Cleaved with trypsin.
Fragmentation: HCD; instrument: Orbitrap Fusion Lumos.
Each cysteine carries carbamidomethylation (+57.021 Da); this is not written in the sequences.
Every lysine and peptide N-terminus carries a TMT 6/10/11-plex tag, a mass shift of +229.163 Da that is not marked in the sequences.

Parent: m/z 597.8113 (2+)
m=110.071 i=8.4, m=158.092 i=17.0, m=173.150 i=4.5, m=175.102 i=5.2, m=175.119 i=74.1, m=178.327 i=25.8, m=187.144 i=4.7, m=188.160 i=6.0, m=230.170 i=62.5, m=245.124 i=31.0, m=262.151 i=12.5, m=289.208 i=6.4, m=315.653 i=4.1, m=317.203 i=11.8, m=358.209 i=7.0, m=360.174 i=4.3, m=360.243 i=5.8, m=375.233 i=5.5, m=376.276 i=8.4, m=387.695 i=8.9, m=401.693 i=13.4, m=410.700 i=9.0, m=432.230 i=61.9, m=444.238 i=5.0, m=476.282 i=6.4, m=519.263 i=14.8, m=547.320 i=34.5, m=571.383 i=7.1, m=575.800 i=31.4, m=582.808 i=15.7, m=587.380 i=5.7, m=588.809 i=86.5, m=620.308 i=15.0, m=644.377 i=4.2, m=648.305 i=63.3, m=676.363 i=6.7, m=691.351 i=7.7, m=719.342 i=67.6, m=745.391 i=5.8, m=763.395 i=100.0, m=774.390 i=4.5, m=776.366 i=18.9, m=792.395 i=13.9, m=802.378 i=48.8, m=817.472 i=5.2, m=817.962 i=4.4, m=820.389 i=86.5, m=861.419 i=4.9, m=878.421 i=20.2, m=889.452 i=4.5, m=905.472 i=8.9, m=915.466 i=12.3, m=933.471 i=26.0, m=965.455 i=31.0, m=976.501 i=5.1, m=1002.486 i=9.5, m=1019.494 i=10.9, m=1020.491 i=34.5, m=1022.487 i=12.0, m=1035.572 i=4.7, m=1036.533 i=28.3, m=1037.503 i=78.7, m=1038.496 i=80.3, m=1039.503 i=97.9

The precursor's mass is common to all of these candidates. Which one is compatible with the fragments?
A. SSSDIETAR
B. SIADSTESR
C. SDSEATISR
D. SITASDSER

Option: C; peptide: SDSEATISR. Matched b and y ion counts: 4 for A, 6 for B, 15 for C and 4 for D.

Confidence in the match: 99%
Peak labels: y1-NH3 at 158.092, y1 at 175.119, whole tag at 230.170, y2-NH3 at 245.124, y2 at 262.151, a1 at 289.208, b1 at 317.203, y3-NH3 at 358.209, y3 at 375.233, b2 at 432.230, y4 at 476.282, b3 at 519.263, y5 at 547.320, prec-H2O++ at 588.809, a4 at 620.308, b4 at 648.305, y6 at 676.363, b5 at 719.342, y7-H2O at 745.391, y7 at 763.395, a6 at 792.395, b6-H2O at 802.378, b6 at 820.389, y8 at 878.421, a7 at 905.472, b7-H2O at 915.466, b7 at 933.471, b8-H2O at 1002.486